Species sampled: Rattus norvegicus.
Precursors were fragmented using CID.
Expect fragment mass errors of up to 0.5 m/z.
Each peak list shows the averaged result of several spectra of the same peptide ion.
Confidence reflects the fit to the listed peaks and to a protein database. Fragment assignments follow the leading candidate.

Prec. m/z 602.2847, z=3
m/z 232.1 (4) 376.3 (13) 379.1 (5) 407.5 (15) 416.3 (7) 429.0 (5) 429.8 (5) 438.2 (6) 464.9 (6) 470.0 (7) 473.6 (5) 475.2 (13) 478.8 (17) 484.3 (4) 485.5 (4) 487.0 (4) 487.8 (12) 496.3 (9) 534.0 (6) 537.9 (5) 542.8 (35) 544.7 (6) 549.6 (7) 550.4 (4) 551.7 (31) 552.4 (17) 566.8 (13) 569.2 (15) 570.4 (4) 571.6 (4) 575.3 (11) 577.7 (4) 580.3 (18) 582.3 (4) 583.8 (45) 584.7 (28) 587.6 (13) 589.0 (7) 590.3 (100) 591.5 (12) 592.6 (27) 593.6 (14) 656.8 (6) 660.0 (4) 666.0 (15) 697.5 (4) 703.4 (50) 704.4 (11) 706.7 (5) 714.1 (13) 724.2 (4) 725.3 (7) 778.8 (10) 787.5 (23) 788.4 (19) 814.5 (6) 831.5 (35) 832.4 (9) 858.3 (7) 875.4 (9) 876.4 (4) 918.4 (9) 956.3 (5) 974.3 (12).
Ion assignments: 590.3 [y5], 703.4 [y6], 831.5 [y7], 542.8 [b10-H2O^2], 551.7 [b10^2], 787.5 [y14^2], 478.8 [b9-H2O^2], 666.0 [b12^2], 475.2 [y4], 376.3 [y3], 714.1 [y13^2], 487.8 [b9^2], 974.3 [b9], 575.3 [a5], 704.4 [y6 isotope], 875.4 [b8], 832.4 [y7 isotope], 416.3 [y7^2], 537.9 [y10^2], 379.1 [b3], 876.4 [b8 isotope], 232.1 [b2]
Candidate sequences:
1. C(cam)AFSHQGSVQLDVNSR | high
Modifications: carbamidomethylation on C1 | Theoretical neutral mass: 1803.8322 Da | Matched intensity: 52% | Order not shown by the fragments: C1-A2, S4-Q6, G7-S8, N14-R16